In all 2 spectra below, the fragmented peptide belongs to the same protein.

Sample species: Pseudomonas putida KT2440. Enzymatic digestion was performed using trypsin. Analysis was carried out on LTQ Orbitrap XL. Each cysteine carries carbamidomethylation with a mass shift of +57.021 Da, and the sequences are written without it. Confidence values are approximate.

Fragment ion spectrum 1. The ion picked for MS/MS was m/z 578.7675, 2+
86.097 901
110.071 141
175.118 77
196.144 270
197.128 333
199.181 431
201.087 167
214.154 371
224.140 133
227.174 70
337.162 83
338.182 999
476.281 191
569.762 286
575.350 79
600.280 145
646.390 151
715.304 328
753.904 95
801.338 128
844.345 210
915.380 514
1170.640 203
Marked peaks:
mz,ion
86.097,L/I immonium
175.118,y1
201.087,AE internal
214.154,a2
224.140,b2-H2O
338.182,y2
569.762,precursor-H2O^2+
600.280,y4
715.304,y5
801.338,b7-H2O
844.345,y6
915.380,y7
ID: QLAEDFDYR (prob. 0.99)
Probably co-isolated: LLAQHPQAEVAVITSR, charge 3, m/z 578.33; its peaks: b2 227.174, y4 476.281, y5 575.350, y6 646.390, y11 1170.640

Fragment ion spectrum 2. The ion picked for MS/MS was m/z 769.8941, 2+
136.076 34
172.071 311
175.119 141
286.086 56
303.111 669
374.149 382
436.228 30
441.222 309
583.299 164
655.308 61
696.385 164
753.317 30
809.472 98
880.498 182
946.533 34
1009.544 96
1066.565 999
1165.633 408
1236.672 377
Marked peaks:
mz,ion
172.071,b2
175.119,y1
286.086,b3-NH3
303.111,b3
374.149,b4
436.228,y3
583.299,y4
696.385,y5
809.472,y6
880.498,y7
1009.544,y8
1066.565,y9
1165.633,y10
1236.672,y11
ID: NGMAVGEAILFFNR (prob. 0.99)

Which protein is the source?
L-threonine aldolase (ltaE, Q88R13).

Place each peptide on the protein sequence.
NGMAVGEAILFFNR (208-221), QLAEDFDYR (222-230).

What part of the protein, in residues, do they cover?
Together they cover 23 out of 346 residues (7%).